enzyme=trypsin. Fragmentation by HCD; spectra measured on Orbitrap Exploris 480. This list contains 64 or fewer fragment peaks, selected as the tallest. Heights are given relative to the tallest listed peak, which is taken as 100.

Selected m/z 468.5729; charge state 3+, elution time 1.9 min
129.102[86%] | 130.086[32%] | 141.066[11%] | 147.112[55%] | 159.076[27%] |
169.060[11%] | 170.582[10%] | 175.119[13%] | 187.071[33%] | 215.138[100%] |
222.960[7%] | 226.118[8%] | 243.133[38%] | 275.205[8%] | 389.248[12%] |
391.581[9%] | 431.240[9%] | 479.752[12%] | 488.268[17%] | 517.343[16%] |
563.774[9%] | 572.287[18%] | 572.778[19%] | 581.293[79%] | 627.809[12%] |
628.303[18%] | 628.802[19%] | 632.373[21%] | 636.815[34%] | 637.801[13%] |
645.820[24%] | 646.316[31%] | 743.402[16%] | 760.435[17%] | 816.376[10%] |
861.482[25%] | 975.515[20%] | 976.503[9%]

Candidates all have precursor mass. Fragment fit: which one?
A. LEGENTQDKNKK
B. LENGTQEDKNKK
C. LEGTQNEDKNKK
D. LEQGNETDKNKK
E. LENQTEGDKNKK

A, LEGENTQDKNKK. Matched b and y ions by option: 13 for A, 8 for B, 8 for C, 9 for D and 8 for E.

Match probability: 99%
Assignments:
  215.138 a2
  129.102 y1-H2O
  581.293 y10^2+
  147.112 y1
  243.133 b2
  636.815 y11-H2O^2+
  187.071 int(EG)
  130.086 y1-NH3
  646.316 y11^2+ isotope
  159.076 int(EG-CO)
  861.482 y7
  645.820 y11^2+
  632.373 y5
  975.515 y8
  572.778 y10-NH3^2+
  572.287 y10-H2O^2+
  488.268 y8^2+
  760.435 y6
  517.343 y4
  743.402 y6-NH3
  389.248 y3
  479.752 y8-NH3^2+
  169.060 int(EG-H2O)
  431.240 y7^2+
  275.205 y2